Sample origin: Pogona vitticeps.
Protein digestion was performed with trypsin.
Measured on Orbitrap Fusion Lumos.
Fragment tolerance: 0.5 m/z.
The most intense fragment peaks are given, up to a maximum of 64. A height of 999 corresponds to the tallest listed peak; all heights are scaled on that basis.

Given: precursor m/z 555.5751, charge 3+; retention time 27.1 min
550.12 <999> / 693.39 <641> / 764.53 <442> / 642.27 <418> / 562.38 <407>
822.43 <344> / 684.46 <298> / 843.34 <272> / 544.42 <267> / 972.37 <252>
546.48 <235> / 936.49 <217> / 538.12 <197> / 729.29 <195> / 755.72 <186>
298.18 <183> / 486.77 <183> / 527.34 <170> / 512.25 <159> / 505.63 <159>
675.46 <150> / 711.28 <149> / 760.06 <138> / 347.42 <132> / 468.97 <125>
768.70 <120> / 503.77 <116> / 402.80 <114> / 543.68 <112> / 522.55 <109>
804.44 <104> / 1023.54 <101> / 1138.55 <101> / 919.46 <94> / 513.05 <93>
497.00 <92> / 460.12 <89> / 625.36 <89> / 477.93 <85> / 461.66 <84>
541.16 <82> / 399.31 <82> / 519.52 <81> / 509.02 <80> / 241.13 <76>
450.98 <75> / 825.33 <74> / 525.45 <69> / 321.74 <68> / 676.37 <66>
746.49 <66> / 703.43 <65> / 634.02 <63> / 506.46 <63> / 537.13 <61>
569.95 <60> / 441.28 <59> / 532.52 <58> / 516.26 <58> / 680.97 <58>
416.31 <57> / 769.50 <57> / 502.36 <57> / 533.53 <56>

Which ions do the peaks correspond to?
y6 at 693.39 | y13²⁺ at 764.53 | b5 at 642.27 | y5 at 562.38 | y7 at 822.43 | y12²⁺ at 684.46 | b7 at 843.34 | b8 at 972.37 | y8 at 936.49 | b6 at 729.29 | b2 at 298.18 | b8²⁺ at 486.77 | b4 at 527.34 | y9²⁺ at 512.25 | y12-H2O²⁺ or y6-H2O at 675.46 | b6-H2O at 711.28 | b13²⁺ at 760.06 | y6²⁺ at 347.42 | y8²⁺ at 468.97 | y7-H2O²⁺ at 402.80 | y7-H2O at 804.44 | y9 at 1023.54 | y10 at 1138.55 | y8-NH3 at 919.46 | b8-H2O²⁺ at 477.93 | b3 at 399.31 | b7-H2O at 825.33 | b5²⁺ at 321.74 | y11²⁺ at 634.02 | y10²⁺ at 569.95 | b11²⁺ at 680.97

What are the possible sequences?
HC(+57.02)TQDSNEMTRTGK
How sure: 0.99

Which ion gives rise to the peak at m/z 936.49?
The m/z 936.49 peak is y8, meaning the last 8 residues (NEMTRTGK), charge 1+.

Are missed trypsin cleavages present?
No cut occurred after R11, so the count is 1.

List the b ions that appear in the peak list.
b2, b3, b4, b5, b6, b7, b8, b11 and b13.

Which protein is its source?
Protein phosphatase 1 regulatory subunit 3A (PPP1R3A, A0A6J0TEA7), residues 637 to 650.